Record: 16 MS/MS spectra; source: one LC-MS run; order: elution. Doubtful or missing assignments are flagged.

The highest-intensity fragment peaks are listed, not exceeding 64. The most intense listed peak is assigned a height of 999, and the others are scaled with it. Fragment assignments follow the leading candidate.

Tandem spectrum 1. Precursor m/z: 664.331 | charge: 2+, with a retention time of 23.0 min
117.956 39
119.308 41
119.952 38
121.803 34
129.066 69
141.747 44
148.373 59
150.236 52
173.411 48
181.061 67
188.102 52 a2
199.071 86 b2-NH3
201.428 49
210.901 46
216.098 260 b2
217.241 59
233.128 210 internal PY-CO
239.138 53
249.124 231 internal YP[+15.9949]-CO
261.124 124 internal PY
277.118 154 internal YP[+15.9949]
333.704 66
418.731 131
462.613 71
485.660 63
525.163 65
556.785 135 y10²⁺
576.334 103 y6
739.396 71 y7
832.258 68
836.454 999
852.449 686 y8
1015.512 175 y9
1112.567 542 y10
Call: TNPYP[+15.9949]YSVTAAK
Conf.: less likely
Close rivals: TNP[+15.9949]YPYSVTAAK (less likely)
Too few site-determining ions to place the modification firmly.
Precursor neutral mass: 1326.647 Da

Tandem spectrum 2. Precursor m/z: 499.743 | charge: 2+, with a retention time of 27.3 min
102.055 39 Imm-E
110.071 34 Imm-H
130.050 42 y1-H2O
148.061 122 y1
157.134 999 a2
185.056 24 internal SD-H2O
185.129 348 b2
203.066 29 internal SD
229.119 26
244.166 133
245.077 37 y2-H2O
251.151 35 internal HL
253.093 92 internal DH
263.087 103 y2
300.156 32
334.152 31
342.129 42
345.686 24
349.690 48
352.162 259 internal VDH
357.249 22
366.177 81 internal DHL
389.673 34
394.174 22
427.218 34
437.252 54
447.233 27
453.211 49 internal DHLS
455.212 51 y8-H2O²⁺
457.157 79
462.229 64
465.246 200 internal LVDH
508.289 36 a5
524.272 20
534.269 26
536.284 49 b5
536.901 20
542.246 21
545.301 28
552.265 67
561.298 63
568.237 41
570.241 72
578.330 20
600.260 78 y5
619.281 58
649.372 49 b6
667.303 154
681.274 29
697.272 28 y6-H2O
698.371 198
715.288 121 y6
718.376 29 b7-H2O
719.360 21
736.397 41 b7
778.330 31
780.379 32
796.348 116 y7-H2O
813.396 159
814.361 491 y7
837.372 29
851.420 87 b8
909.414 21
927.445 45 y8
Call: ALVDHLSDE
Conf.: almost certain
Bonds covered: 8 of 8
Protein: Pyruvate dehydrogenase E1 component (aceE, A0A0D8FY29)
Precursor neutral mass: 997.471 Da

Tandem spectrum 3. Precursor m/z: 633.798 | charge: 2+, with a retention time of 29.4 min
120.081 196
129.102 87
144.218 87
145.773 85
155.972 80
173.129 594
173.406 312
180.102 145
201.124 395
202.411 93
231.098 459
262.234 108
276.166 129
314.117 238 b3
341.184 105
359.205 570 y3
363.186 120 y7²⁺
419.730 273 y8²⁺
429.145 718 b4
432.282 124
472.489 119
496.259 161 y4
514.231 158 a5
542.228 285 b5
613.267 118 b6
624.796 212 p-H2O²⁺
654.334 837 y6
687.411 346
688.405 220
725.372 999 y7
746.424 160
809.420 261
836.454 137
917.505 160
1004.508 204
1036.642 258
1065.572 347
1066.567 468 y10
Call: C[+39.9949]GLDLAGTHPSR
Conf.: more likely than not
Precursor neutral mass: 1265.581 Da

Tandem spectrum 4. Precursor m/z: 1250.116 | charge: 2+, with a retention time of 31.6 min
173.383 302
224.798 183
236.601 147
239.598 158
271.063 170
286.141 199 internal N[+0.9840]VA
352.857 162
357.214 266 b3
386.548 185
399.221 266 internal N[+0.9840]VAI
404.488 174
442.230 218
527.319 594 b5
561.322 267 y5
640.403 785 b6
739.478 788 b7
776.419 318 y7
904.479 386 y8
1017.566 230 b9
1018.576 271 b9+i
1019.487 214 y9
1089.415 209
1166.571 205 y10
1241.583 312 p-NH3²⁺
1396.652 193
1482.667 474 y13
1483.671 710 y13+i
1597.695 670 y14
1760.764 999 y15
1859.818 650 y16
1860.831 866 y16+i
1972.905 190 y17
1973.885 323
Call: IKN[+0.9840]VAIVYDSNDFDQSQAETLK
Conf.: highly likely
Bonds covered: 11 of 21
Protein: Leucine-specific-binding protein (livK, A0A0D8FQH3)
Precursor neutral mass: 2498.217 Da

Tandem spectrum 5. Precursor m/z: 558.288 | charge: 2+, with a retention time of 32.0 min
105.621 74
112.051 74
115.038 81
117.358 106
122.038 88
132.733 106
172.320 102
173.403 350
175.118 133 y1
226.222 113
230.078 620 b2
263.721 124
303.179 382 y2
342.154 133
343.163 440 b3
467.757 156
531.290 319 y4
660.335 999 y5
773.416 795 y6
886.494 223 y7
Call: DNLLELN[+0.9840]QR
Conf.: highly likely
Bonds covered: 6 of 8
Protein: Methionine synthase (metH, A0A0D8FYZ1)
Precursor neutral mass: 1114.561 Da

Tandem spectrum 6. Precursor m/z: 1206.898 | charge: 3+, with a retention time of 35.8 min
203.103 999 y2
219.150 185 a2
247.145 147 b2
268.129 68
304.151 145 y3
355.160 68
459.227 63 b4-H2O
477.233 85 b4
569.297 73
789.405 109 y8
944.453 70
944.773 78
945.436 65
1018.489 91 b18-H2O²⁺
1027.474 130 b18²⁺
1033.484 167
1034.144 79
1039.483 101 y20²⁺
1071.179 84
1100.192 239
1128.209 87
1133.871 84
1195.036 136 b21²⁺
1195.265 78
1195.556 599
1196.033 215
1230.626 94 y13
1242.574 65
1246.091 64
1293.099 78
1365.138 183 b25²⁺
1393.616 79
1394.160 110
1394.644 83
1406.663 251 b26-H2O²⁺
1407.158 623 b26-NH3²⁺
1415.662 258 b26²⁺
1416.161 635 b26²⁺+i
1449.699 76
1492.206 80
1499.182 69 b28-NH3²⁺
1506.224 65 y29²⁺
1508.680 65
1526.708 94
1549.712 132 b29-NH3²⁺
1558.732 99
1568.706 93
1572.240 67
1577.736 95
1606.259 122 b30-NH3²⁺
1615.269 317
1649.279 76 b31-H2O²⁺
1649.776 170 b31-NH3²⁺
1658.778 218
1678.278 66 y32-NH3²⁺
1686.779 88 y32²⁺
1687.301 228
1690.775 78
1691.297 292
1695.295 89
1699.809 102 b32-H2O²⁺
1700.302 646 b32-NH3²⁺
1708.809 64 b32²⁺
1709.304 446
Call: FVTEMNSYAQSLGLHHTHYGDPSGVTPSTLSTPS
Conf.: highly likely
Bonds covered: 10 of 33
Protein: D-alanyl-D-alanine carboxypeptidase (FEAC_08450, A0A0D8FWD0)
Precursor neutral mass: 3617.672 Da

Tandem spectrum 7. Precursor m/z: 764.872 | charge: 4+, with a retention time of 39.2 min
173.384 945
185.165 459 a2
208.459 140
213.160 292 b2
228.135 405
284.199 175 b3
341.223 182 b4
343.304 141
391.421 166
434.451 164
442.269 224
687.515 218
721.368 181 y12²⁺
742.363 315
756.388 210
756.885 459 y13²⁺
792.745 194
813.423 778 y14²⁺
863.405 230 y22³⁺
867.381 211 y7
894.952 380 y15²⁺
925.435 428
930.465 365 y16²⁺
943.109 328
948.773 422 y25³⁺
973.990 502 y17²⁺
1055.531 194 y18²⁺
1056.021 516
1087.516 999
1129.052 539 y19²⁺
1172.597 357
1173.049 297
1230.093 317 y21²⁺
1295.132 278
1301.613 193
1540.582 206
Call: VLAGQEDSFYSAYLAARPHLSQYPGC[+57.0215]R
Conf.: almost certain
Bonds covered: 14 of 26
Protein: Antibiotic biosynthesis monooxygenase (FEAC_25900, A0A0D8FQZ0)
Precursor neutral mass: 3055.459 Da

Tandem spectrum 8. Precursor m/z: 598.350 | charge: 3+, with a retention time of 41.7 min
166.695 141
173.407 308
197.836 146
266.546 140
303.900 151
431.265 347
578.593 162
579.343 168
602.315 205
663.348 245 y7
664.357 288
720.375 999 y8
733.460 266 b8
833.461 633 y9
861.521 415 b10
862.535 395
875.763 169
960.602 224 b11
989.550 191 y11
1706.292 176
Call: PIIAAPVAAGVLGGSMLGAK
Conf.: highly likely
Bonds covered: 6 of 19
Protein: Probable membrane transporter protein (FEAC_19270, A0A0D8FVP8)
Precursor neutral mass: 1792.028 Da

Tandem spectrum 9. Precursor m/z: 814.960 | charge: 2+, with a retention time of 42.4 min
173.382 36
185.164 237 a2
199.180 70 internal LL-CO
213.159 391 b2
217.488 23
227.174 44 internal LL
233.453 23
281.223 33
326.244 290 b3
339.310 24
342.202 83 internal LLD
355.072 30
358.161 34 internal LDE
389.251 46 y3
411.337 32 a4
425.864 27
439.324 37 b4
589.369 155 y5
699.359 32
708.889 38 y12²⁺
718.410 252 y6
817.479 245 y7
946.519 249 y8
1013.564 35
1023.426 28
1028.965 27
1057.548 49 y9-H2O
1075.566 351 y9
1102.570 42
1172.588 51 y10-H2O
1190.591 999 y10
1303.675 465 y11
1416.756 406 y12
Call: LVLLDEEVESLTLR
Conf.: almost certain
Bonds covered: 9 of 13
Protein: ATP synthase epsilon chain (atpC, A0A0D8FWQ8)
Precursor neutral mass: 1627.905 Da

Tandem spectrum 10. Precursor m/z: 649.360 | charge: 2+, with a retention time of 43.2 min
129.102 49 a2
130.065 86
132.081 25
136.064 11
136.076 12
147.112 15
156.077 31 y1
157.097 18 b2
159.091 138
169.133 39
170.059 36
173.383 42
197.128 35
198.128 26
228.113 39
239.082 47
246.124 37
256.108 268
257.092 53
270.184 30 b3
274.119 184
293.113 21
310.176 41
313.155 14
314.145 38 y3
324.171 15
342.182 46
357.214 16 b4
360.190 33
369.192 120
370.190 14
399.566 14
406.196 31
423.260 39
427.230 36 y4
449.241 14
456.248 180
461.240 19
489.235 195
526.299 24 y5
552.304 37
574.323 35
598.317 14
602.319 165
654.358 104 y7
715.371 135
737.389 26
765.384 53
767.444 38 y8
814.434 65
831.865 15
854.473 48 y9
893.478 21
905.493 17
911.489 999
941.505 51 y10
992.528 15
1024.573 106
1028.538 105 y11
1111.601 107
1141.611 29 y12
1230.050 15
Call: GVLSSSLGAVLSAH
Conf.: highly likely
Bonds covered: 10 of 13
Precursor neutral mass: 1296.705 Da

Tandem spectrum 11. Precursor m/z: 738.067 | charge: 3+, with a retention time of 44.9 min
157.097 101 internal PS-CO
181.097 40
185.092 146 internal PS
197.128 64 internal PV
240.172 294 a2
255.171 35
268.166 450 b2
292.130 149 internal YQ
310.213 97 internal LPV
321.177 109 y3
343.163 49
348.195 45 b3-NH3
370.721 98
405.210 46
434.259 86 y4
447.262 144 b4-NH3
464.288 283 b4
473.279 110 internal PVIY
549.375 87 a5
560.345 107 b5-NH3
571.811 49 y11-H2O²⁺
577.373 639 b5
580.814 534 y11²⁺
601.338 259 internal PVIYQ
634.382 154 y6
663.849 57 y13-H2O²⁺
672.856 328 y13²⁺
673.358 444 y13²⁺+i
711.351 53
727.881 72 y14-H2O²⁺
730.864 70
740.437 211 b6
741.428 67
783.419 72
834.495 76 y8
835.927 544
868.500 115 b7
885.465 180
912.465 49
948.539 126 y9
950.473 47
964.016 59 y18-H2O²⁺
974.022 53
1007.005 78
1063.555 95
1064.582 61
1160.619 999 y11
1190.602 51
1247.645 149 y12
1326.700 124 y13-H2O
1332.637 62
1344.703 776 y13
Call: [+26.0157]-QLPVIYQPSPDNSISLISSK
Conf.: highly likely
Bonds covered: 12 of 19
Protein: Periplasmic oligopeptide-binding protein (oppA, A0A0D8FXN5)
Precursor neutral mass: 2211.179 Da

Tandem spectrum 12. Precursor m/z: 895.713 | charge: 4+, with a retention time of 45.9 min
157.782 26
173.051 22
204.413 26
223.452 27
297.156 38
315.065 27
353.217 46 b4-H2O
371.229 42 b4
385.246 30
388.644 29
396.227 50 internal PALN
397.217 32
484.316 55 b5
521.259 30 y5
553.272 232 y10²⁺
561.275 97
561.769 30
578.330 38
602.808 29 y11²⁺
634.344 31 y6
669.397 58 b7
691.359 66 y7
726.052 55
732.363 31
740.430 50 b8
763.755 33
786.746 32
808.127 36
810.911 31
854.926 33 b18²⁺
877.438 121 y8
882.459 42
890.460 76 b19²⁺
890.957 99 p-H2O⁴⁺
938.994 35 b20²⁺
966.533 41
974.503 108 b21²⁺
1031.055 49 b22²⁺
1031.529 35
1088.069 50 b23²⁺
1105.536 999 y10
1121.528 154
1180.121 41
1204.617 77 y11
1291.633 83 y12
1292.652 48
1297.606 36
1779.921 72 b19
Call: AVSLLNAAAGN[+0.9840]GIAHTM[+15.9949]VAPALNLSVPMWGLSGTEK isolated at M+1
Conf.: highly likely
Bonds covered: 17 of 35
Protein: Uncharacterized protein (FEAC_24950, A0A0D8FU75)
Precursor neutral mass: 3578.823 Da (M+1 peak)

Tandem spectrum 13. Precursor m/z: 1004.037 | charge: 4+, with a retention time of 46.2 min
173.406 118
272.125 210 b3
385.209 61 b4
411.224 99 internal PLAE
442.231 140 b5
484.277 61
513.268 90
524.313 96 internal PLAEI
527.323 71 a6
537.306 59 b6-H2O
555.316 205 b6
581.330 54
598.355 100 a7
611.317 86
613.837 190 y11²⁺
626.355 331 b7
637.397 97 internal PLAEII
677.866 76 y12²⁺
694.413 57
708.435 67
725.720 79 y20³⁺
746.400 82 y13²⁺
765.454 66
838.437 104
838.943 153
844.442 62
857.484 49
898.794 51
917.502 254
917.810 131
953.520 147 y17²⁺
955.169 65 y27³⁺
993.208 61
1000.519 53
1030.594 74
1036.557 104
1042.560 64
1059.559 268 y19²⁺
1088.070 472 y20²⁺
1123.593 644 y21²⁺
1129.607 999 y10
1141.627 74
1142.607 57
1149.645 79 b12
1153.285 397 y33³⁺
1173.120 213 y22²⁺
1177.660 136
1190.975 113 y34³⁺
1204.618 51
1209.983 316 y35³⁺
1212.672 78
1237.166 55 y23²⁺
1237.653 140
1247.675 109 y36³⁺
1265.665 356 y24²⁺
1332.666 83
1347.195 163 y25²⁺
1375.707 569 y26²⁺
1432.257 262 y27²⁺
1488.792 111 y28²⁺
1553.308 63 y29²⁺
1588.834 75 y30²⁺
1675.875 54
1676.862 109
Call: AAELGLAPLAEIIGYGQVAGPDTSLLHQPSNAINDALRR isolated at M+1
Conf.: almost certain
Bonds covered: 22 of 38
Protein: Probable acetyl-CoA acetyltransferase (FEAC_16510, A0A0D8FTW0)
Precursor neutral mass: 4012.119 Da (M+1 peak)

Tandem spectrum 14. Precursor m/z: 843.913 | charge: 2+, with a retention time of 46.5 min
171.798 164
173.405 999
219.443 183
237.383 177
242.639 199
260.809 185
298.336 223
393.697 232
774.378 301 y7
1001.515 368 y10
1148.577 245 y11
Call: YLDFFGGILTTM[+15.9949]VGH
Conf.: about even
Precursor neutral mass: 1685.811 Da

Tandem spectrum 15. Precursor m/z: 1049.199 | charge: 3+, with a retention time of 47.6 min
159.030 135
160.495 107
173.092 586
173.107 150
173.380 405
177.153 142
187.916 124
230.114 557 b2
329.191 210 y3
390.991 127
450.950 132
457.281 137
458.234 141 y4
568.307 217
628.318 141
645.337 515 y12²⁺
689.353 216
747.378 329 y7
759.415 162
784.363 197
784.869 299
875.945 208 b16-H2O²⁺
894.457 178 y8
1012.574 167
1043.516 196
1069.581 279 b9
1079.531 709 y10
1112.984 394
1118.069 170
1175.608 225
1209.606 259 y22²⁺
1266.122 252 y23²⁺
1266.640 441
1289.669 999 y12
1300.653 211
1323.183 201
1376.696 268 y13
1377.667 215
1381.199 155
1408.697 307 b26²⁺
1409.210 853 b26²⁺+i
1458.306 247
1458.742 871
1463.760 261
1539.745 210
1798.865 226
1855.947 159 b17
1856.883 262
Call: TQVGDILWRPTDEGLSSPLGQFFAAEGPR isolated at M+1
Conf.: highly likely
Bonds covered: 11 of 28
Protein: Acetyl-coenzyme A synthetase (acsA3, A0A0D8FSF9)
Precursor neutral mass: 3144.575 Da (M+1 peak)

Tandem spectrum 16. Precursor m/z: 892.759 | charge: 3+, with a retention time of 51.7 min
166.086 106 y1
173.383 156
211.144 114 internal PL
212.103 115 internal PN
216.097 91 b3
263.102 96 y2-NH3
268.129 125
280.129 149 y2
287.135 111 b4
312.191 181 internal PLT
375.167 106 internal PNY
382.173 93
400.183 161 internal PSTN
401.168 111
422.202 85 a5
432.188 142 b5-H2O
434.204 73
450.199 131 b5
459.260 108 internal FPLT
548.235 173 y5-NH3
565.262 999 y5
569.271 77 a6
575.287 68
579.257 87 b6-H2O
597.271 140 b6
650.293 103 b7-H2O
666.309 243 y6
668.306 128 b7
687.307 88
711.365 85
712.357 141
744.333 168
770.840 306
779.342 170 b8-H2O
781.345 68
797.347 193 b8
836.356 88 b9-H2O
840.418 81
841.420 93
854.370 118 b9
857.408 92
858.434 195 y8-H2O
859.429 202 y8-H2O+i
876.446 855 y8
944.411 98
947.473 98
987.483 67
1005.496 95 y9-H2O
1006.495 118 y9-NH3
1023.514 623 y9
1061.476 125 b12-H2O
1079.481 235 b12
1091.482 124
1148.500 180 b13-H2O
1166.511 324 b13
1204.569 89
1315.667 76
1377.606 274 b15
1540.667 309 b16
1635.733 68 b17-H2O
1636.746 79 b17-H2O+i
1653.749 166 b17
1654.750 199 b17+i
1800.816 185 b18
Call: GGTAYFAEGPGASPNYIFPLTPSTNF
Conf.: almost certain
Bonds covered: 17 of 25
Protein: Periplasmic oligopeptide-binding protein (oppA, A0A0D8FXN5)
Precursor neutral mass: 2675.255 Da

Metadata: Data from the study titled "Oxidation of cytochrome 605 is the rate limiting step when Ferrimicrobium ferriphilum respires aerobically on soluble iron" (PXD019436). The specimen is from Ferrimicrobium acidiphilum DSM 19497. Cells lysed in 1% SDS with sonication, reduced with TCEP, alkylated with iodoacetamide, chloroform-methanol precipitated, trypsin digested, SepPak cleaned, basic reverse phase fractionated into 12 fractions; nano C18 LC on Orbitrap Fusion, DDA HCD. Recorded for this sample: strain: DSM 19497; material: cells. Enzymatic digestion was performed using trypsin. Precursors were fragmented using HCD; instrument: Orbitrap Fusion.